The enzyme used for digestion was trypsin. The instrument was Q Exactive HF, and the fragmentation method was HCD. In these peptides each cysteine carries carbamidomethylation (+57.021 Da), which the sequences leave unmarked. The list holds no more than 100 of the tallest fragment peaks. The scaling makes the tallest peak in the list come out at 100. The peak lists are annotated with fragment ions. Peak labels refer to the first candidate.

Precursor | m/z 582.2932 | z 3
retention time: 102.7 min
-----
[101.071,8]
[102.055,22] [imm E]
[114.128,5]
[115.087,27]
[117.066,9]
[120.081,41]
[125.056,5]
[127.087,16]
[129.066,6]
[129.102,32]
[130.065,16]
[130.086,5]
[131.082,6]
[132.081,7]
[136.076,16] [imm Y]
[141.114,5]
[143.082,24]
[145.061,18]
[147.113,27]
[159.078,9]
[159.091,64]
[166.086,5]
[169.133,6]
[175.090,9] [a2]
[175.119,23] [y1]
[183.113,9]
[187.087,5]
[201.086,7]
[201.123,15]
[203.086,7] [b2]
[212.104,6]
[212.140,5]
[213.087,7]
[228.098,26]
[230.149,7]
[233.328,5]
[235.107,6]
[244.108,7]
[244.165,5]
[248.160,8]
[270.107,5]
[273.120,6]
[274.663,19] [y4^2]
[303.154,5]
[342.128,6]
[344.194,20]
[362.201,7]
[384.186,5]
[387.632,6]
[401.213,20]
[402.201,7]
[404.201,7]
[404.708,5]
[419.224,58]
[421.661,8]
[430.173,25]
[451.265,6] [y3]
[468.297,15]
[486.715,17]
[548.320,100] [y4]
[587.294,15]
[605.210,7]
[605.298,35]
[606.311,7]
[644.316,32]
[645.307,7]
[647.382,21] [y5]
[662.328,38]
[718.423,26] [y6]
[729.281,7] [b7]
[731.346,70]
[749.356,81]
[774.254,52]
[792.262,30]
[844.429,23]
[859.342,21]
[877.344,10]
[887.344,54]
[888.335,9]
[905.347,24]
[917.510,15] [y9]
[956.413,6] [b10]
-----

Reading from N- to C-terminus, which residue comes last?
Arginine, symbol R.

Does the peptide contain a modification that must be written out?
No modifications to list.

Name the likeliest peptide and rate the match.
AMANPDEVGAAAVPYLR (confidence 0.99)

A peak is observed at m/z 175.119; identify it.
The annotation at m/z 175.119 is y1, which stands for the last residue (R), charge 1+.

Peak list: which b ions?
b2, b7 and b10.

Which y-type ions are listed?
y1, y3, y4, y5, y6 and y9.